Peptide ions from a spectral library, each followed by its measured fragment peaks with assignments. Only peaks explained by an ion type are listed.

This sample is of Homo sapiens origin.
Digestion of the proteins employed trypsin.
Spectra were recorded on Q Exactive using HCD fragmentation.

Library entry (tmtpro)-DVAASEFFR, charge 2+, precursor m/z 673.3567
120.081 [84] F immonium
158.092 [20] y(1)-NH3
171.113 [44] int(VA)
175.119 [71] y(1)
305.160 [25] y(2)-NH3
305.214 [16] intact tag
420.241 [30] b(1)
452.228 [14] y(3)-NH3
469.256 [47] y(3)
519.310 [17] b(2)
590.346 [27] b(3)
661.384 [20] b(4)
748.415 [13] b(5)
827.405 [14] y(7)
877.460 [30] b(6)
926.473 [100] y(8)
Chance of being right: 0.99